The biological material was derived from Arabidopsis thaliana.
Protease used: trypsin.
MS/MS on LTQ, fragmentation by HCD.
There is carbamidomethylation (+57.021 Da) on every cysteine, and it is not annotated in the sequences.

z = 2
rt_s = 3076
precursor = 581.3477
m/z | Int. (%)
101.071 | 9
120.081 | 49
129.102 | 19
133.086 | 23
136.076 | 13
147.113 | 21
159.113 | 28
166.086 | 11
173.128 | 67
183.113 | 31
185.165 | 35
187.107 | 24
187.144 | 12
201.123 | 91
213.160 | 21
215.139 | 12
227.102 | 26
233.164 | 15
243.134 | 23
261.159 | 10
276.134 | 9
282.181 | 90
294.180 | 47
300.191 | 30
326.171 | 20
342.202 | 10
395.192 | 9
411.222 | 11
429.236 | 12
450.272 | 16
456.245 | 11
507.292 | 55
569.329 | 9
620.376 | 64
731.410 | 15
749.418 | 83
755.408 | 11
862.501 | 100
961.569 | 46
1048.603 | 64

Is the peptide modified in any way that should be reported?
No reportable modification.

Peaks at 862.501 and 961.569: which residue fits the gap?
A residue mass of 99.068, that of valine (V), matches the observed gap of 99.068.

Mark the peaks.
147.113: y1
294.180: y2
450.272: y4
507.292: y5
620.376: y6
749.418: y7
862.501: y8
961.569: y9
1048.603: y10
201.123: b2
300.191: b3
129.102: y1-H2O
731.410: y7-H2O
183.113: b2-H2O
282.181: b3-H2O
173.128: a2
159.113: int SV-CO
185.165: int VL-CO
187.107: int SV
213.160: int VL
215.139: int LE-CO
243.134: int LE
342.202: int VLE
429.236: int SVLE
120.081: imm. F

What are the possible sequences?
ISVLELGGVFK - high, 99%

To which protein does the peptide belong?
Probable calcium-binding protein CML27 (CML27, Q9LE22), residues 39 to 49.

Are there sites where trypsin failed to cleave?
It has none.

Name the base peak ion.
The identity of the m/z 862.501 peak is y8: the last 8 residues (LELGGVFK), charge 1+.